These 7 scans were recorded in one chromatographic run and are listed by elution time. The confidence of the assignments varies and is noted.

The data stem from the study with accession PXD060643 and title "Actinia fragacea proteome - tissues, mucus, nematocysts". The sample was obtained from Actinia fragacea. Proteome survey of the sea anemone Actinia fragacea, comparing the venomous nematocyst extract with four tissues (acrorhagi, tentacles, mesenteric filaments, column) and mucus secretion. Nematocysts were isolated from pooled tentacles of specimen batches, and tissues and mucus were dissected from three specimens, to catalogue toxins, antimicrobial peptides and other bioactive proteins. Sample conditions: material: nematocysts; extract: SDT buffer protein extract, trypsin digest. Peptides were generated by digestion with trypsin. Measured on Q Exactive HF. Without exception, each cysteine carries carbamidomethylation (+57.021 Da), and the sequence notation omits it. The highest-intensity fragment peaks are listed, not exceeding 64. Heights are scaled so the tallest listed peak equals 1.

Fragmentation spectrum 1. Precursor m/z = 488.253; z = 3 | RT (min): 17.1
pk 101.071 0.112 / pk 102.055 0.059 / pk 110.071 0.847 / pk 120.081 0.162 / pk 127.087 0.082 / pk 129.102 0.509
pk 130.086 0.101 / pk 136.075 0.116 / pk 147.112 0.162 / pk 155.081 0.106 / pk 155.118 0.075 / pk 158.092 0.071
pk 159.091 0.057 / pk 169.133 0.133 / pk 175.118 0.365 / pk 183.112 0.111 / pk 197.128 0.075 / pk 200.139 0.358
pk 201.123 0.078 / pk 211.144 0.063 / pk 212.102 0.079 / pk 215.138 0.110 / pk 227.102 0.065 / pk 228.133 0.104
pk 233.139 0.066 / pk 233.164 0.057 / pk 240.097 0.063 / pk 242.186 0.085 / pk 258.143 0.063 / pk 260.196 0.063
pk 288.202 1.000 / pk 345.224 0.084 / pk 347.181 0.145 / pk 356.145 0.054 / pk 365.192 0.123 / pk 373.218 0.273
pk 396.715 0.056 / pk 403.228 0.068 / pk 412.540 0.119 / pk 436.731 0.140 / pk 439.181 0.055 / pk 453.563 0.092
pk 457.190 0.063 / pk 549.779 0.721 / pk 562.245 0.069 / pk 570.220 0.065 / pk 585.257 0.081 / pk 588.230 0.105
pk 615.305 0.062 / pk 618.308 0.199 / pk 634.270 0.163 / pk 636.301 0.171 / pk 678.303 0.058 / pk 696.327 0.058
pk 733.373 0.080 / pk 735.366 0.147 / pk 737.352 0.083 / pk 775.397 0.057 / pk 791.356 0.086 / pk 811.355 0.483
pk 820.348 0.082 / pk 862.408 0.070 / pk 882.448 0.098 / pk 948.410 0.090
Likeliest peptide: NLHPETRPDDLR
Match probability: 95%
Modified residues: none
Source protein: Serine/arginine-rich splicing factor 10 (LOC116305439, A0A6P8IZL3)
Position in protein: 16-27
Matched peaks:
m/z 102.055: immonium E
m/z 110.071: immonium H
m/z 158.092: y1-NH3+
m/z 175.118: y1+
m/z 200.139: a2+
m/z 227.102: PE internal
m/z 228.133: b2+
m/z 288.202: y2+
m/z 347.181: b3-H2O+
m/z 365.192: b3+
m/z 403.228: y3+
m/z 412.540: y10+++
m/z 436.731: y7++
m/z 549.779: y9++
m/z 615.305: y5+
m/z 618.308: y10++
m/z 636.301: b11-NH3++
m/z 696.327: PETRPD internal

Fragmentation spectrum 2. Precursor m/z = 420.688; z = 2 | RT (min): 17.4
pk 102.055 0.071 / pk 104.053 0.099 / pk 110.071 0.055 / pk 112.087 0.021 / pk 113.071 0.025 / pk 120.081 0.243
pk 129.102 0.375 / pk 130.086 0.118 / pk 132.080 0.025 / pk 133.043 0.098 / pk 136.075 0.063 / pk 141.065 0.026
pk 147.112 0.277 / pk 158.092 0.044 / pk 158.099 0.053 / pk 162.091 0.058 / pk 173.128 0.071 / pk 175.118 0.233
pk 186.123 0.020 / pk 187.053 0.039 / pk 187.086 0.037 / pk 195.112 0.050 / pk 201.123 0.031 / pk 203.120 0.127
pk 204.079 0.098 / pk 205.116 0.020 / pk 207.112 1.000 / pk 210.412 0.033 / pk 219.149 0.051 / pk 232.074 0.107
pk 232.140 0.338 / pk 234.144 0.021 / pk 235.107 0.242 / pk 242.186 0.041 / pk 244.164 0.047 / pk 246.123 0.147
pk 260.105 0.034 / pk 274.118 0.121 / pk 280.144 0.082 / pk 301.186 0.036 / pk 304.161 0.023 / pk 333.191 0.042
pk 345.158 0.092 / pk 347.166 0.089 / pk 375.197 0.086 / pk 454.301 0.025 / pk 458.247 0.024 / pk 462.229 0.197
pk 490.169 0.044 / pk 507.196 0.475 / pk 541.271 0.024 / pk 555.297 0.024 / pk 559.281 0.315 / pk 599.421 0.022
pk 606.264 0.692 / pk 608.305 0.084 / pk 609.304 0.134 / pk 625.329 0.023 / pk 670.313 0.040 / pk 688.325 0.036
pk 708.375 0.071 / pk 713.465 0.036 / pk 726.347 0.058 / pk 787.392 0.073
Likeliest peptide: not identified

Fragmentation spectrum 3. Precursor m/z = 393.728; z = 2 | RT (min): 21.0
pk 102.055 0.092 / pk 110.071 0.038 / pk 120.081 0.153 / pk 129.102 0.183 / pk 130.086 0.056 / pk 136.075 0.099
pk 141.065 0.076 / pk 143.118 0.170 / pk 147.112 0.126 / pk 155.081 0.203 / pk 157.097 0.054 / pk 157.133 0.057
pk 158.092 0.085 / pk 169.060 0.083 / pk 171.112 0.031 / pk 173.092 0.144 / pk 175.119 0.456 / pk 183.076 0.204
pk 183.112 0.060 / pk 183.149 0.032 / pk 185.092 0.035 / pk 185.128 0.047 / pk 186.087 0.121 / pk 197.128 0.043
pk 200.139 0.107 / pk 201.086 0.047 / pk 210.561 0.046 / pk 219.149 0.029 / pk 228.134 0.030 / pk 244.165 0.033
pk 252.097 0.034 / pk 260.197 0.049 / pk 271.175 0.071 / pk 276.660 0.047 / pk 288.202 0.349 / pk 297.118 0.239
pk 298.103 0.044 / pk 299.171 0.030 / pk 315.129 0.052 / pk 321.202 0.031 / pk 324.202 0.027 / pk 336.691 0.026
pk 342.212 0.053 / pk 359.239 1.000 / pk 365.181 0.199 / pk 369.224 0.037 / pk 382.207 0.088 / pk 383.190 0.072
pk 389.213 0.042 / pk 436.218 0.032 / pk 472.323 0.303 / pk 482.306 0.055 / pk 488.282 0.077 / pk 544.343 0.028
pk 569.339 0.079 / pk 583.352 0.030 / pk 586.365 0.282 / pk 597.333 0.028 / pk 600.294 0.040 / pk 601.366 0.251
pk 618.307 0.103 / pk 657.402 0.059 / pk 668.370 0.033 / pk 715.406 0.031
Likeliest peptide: EANIALR
Match probability: 98%
Modified residues: none
Source protein: 5'-nucleotidase (LOC116302708, A0A6P8IMA7)
Position in protein: 170-176
Matched peaks:
m/z 102.055: a1+
m/z 157.133: IA-CO internal
m/z 158.092: y1-NH3+
m/z 173.092: a2+
m/z 175.119: y1+
m/z 183.076: b2-H2O+
m/z 185.128: IA internal
m/z 186.087: AN internal
m/z 200.139: NI-CO internal
m/z 201.086: b2+
m/z 228.134: NI internal
m/z 271.175: y2-NH3+
m/z 288.202: y2+
m/z 297.118: b3-H2O+
m/z 298.103: b3-NH3+
m/z 299.171: ANI internal
m/z 315.129: b3+
m/z 342.212: y3-NH3+
m/z 359.239: y3+
m/z 472.323: y4+
m/z 569.339: y5-NH3+
m/z 586.365: y5+
m/z 657.402: y6+

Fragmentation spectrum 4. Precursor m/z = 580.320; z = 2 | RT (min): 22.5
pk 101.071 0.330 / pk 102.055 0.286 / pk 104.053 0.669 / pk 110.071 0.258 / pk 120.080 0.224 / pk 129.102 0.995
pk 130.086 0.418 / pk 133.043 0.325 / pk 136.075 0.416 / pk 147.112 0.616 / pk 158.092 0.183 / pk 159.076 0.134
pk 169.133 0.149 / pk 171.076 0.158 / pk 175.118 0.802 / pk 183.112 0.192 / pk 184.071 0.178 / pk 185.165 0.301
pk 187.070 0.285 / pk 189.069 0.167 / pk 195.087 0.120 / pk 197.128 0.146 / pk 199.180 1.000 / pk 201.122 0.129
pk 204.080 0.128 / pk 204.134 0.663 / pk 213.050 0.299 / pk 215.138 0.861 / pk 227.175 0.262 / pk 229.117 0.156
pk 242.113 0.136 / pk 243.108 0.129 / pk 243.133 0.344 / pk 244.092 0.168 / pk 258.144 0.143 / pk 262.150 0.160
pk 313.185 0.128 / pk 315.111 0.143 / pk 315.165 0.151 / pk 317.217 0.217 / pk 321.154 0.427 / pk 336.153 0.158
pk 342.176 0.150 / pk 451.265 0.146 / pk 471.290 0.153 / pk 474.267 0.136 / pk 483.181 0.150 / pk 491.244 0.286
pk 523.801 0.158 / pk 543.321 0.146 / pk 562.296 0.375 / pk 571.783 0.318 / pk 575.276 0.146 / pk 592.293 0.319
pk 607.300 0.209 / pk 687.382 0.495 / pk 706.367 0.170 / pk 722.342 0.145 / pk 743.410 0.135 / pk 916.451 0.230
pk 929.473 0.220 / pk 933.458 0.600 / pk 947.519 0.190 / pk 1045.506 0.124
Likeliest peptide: IINNLTSQEK
Match probability: 80%
Matched peaks:
m/z 101.071: immonium Q
m/z 102.055: immonium E
m/z 129.102: y1-H2O+
m/z 130.086: y1-NH3+
m/z 147.112: y1+
m/z 199.180: a2+
m/z 227.175: b2+
m/z 258.144: y2-H2O+
m/z 342.176: INN internal
m/z 491.244: y4+
m/z 592.293: y5+
m/z 933.458: y8+

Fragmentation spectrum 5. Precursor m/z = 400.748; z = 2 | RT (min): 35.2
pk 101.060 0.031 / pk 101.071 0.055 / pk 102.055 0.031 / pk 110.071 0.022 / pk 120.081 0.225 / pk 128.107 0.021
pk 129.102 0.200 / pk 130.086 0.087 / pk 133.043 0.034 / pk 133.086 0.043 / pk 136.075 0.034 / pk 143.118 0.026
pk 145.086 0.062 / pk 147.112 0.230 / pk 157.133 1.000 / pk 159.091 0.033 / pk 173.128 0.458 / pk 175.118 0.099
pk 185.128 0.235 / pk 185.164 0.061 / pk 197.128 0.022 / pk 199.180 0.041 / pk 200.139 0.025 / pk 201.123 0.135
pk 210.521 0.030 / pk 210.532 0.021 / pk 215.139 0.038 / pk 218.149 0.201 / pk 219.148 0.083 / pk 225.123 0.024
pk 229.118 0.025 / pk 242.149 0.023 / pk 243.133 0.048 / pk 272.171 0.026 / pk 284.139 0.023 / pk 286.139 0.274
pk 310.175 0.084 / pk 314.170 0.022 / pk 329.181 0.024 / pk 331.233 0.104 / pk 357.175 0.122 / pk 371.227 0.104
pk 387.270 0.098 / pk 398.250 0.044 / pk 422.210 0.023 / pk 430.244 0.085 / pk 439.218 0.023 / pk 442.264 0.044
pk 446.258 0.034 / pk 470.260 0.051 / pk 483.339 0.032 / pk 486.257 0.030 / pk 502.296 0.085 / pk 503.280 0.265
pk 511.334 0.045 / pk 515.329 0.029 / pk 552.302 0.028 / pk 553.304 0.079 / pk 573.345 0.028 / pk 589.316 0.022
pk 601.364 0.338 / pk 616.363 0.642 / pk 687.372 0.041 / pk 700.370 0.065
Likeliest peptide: AILGDIAK
Match probability: 98%
Modified residues: none
Matched peaks:
m/z 129.102: y1-H2O+
m/z 130.086: y1-NH3+
m/z 147.112: y1+
m/z 157.133: a2+
m/z 185.128: b2+
m/z 200.139: y2-H2O+
m/z 201.123: y2-NH3+
m/z 218.149: y2+
m/z 229.118: DI internal
m/z 286.139: LGD internal
m/z 331.233: y3+
m/z 357.175: GDIA internal
m/z 442.264: a5+
m/z 446.258: y4+
m/z 470.260: b5+
m/z 486.257: y5-NH3+
m/z 503.280: y5+
m/z 616.363: y6+

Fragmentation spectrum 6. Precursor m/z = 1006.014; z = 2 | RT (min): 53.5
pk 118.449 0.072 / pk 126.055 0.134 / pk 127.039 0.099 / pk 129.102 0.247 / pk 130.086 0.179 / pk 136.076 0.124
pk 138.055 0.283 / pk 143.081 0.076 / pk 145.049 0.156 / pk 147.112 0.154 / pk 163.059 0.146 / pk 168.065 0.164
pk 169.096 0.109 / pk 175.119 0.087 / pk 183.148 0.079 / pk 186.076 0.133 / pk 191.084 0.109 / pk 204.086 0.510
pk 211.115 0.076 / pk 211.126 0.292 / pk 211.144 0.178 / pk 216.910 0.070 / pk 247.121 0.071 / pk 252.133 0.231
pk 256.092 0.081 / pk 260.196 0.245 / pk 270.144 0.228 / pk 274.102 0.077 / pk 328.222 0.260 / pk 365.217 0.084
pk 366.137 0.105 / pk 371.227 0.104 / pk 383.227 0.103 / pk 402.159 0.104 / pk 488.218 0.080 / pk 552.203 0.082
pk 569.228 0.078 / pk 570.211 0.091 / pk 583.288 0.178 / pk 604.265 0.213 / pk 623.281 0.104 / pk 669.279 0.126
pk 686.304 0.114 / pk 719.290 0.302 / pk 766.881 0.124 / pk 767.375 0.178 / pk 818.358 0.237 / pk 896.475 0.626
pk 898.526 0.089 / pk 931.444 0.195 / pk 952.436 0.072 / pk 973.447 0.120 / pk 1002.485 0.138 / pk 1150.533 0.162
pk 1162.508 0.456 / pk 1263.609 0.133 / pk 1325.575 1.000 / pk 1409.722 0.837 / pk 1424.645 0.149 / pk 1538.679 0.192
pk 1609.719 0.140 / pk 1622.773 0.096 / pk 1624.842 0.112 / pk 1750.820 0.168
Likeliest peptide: no reliable match
A peptide near this m/z would explain some peaks: GAGTDANVYCALVDEEGNR, charge 2, m/z 1005.94; its peaks: y1+ 175.119, b5+ 402.159, y5+ 604.265, y6+ 719.290, y8+ 931.444, y9+ 1002.485, y10+ 1162.508, y11+ 1325.575, y12+ 1424.645, y14+ 1609.719

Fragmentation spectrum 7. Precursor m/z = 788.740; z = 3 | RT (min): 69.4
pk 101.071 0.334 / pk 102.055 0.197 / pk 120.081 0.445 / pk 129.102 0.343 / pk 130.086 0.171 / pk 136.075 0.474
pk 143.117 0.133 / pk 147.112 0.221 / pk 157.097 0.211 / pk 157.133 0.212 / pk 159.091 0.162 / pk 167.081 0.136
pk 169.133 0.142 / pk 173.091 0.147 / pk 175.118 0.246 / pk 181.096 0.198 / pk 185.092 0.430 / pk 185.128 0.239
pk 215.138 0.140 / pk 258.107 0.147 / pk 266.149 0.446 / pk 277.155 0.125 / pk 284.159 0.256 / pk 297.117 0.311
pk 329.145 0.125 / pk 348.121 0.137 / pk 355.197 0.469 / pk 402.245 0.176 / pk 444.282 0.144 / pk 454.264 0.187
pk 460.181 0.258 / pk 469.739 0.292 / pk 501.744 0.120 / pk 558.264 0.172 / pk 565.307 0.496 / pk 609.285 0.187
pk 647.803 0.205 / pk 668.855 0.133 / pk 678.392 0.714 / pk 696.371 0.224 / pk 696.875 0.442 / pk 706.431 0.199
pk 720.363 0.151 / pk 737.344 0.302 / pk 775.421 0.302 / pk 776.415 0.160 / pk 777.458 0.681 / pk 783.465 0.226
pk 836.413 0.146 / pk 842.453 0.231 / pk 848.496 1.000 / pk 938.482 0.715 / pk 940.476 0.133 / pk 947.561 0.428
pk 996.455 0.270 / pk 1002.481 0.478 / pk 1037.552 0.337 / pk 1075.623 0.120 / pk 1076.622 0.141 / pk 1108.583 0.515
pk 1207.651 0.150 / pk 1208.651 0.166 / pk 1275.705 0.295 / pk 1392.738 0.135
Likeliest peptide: unidentified